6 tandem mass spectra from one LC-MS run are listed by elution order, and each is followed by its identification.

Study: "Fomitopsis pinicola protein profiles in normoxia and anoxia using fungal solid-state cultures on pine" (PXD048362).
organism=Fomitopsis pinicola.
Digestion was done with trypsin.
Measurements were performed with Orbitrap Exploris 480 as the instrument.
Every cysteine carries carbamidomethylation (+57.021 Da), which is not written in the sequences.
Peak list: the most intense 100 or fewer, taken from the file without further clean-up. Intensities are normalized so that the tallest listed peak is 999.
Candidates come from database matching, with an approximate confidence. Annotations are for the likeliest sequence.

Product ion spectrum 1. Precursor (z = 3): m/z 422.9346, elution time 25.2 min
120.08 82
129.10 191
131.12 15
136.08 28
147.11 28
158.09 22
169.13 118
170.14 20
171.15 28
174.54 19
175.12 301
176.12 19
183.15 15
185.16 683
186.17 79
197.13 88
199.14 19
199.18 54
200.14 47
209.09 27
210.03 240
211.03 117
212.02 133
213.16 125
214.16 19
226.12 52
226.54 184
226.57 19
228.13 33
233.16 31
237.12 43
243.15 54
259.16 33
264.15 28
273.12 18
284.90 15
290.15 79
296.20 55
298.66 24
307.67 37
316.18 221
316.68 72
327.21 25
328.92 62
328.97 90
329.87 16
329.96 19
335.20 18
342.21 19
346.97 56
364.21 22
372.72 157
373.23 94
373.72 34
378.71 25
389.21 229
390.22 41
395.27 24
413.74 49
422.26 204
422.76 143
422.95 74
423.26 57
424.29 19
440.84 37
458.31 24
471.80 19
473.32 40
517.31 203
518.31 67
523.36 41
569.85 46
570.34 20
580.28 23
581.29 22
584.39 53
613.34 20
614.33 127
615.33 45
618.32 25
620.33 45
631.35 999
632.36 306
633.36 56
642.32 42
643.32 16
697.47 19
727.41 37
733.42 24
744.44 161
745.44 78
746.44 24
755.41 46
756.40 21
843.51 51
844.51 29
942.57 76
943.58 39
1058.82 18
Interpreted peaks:
ion	m/z
y1	175.12
y2	290.15
y3	389.21
y4	517.31
y4++	259.16
y5	631.35
y5++	316.18
y6	744.44
y6++	372.72
y7	843.51
y8	942.57
y10++	569.85
b5	523.36
y1-NH3	158.09
y2-NH3	273.12
y5-H2O	613.34
y5-NH3	614.33
y5-NH3++	307.67
y6-NH3	727.41
y6-NH3++	364.21
y7-NH3++	413.74
internal-PV-CO	169.13
internal-VV-CO	171.15
internal-VI-CO	185.16
internal-PV	197.13
internal-VV	199.14
internal-IN-CO	200.14
internal-VI	213.16
internal-IN	228.13
internal-NK	243.15
internal-PVV	296.20
internal-NKV	342.21
internal-PVVV	395.27
internal-PV-CO isotope	170.14
y1 isotope	176.12
internal-VI-CO isotope	186.17
internal-VI isotope	214.16
y5++ isotope	316.68
y6++ isotope	373.23
y3 isotope	390.22
y4 isotope	518.31
y5-NH3 isotope	615.33
y5 isotope	632.36
y5 2nd isotope	633.36
y6 isotope	745.44
y7 isotope	844.51
y8 isotope	943.58
Likeliest peptide: KPVVVINKVDR [99%]
Calculated monoisotopic mass: 1265.7820 Da
Specificity: one end was not made by the enzyme

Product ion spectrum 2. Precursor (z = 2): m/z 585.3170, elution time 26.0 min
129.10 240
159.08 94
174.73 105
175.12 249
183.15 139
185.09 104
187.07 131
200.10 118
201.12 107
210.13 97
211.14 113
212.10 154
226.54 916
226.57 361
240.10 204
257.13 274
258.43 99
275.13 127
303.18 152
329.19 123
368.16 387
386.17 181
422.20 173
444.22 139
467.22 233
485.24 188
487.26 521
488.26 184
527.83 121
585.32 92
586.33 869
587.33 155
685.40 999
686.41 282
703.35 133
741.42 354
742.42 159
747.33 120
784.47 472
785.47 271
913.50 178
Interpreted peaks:
ion	m/z
y1	175.12
y3	329.19
y5	487.26
y7	685.40
y8	784.47
b2	187.07
b4	386.17
b5	485.24
b3-H2O	240.10
b4-H2O	368.16
b5-H2O	467.22
a2	159.08
parent++	585.32
internal-AQ	200.10
internal-GAQ	257.13
y5 isotope	488.26
y7 isotope	686.41
y8 isotope	785.47
Likeliest peptide: EGAQVVVGTPGR [99%]
Calculated monoisotopic mass: 1168.6200 Da
Specificity: one end was not made by the enzyme

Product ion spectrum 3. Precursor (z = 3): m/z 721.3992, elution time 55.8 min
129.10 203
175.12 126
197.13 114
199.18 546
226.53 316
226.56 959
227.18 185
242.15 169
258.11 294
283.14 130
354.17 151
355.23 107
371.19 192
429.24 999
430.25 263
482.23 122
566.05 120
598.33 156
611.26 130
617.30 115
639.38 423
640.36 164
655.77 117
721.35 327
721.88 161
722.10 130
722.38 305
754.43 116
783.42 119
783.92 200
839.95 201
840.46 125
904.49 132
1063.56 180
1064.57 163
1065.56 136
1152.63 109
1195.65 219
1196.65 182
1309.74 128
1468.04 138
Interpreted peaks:
ion	m/z
y4	429.24
y6	639.38
y11	1195.65
y11++	598.33
y14++	783.42
y15++	839.95
y16++	904.49
b2	227.18
b3	355.23
y1-H2O	129.10
b9-NH3	1065.56
a2	199.18
internal-LQ	242.15
internal-QE	258.11
internal-PGQ	283.14
y4 isotope	430.25
y14++ isotope	783.92
y15++ isotope	840.46
y11 isotope	1196.65
Likeliest peptide: ILQELEQIDQQGKPIPGQK [90%]
Calculated monoisotopic mass: 2161.1743 Da
Specificity: one end was not made by the enzyme

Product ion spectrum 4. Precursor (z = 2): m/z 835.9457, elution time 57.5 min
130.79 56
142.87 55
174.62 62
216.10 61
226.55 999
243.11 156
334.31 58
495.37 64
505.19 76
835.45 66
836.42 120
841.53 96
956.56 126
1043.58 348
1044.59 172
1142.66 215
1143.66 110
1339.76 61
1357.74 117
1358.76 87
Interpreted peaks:
ion	m/z
y9	841.53
y10	956.56
y11	1043.58
y12	1142.66
y14	1357.74
b3	243.11
internal-SQ	216.10
y11 isotope	1044.59
y12 isotope	1143.66
Likeliest peptide: AGNASQVSDGAAAVILAR [90%]
Calculated monoisotopic mass: 1669.8747 Da
Specificity: one end was not made by the enzyme

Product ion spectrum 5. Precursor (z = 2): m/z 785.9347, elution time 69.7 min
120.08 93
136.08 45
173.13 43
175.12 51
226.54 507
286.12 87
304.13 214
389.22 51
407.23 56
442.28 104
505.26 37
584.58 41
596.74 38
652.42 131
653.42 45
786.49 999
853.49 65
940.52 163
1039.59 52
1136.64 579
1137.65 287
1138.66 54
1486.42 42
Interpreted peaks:
ion	m/z
y1	175.12
y4	442.28
y6	652.42
y8	853.49
y9	940.52
y10	1039.59
y11	1136.64
b3-H2O	304.13
imm F	120.08
y6 isotope	653.42
y11 isotope	1137.65
Likeliest peptide: FSSLPVSSNPIPLGR [99%]
Calculated monoisotopic mass: 1569.8515 Da
Specificity: one end was not made by the enzyme

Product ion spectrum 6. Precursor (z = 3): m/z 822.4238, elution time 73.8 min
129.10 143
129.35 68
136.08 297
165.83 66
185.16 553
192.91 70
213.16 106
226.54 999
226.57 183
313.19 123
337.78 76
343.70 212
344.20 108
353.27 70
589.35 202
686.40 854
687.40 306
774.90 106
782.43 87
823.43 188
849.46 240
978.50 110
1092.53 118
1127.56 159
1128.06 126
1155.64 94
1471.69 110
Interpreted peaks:
ion	m/z
y5	589.35
y6	686.40
y6++	343.70
y7	849.46
y8	978.50
y9	1092.53
y12	1471.69
b2	213.16
a2	185.16
internal-PSK	313.19
imm Y	136.08
y6++ isotope	344.20
y6 isotope	687.40
Likeliest peptide: LVPSKPLCVESYNEYPPLGRF [90%]
Calculated monoisotopic mass: 2464.2461 Da
Specificity: one end was not made by the enzyme